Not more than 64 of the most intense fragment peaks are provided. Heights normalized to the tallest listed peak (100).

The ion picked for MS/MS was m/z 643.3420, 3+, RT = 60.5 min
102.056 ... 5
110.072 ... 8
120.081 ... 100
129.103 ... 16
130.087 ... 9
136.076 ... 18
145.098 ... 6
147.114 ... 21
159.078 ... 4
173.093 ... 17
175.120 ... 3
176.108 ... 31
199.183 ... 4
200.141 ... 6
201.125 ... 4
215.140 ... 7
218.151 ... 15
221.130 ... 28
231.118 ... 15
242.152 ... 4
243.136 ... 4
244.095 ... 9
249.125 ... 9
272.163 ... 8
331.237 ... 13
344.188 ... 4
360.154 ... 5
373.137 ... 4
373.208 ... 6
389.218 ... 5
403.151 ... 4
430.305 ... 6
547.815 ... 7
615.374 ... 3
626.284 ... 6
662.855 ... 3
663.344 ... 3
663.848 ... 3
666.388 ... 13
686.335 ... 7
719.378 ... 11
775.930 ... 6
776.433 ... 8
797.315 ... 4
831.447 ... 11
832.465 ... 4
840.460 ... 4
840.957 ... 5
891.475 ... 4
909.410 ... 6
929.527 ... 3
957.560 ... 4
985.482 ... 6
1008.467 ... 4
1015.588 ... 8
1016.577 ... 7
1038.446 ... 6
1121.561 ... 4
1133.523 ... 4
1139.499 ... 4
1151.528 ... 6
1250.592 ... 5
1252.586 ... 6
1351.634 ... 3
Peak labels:
102.06 immonium E
110.07 immonium H
120.08 immonium F
129.10 y1-H2O
130.09 y1-NH3
147.11 y1
200.14 y2-H2O
201.13 y2-NH3
215.14 int EL-CO
218.15 y2
221.13 a2
231.12 b2-H2O
243.14 int EL
249.13 b2
331.24 y3
360.15 b3-H2O
430.31 y4
547.82 y10^2+
662.86 y12^2+
719.38 y13^2+
775.93 y14^2+
776.43 y14^2+ 13C
831.45 y15-H2O^2+
840.46 y15^2+
840.96 y15^2+ 13C
957.56 y9
Peptide matches: {"FTELLDDHEDAIVVLAK": 0.99}
Mods: none | Chemical formula: C87H138N20O29 | Calculated monoisotopic mass: 1926.9939 Da | Precursor mass error: +5.3 ppm | Matched intensity: 57% | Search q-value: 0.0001 | Protein: [Pyruvate dehydrogenase (acetyl-transferring)] kinase 1, mitochondrial (PKP1, P40530) | Species: Saccharomyces cerevisiae | Neutral mass: 1927.004 Da
Likely also present: FHSSNIIADYLPPVPEK (3+, m/z 643.01): y3 373.21, y6 666.39, b6 686.34, b9 985.48

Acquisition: organism=Saccharomyces cerevisiae. Experimental condition: material: mitochondria; genotype: fmp40 deletion; method: Orbitrap Exploris 480, DDA positive mode. Protease used: trypsin. Dissociation method: HCD.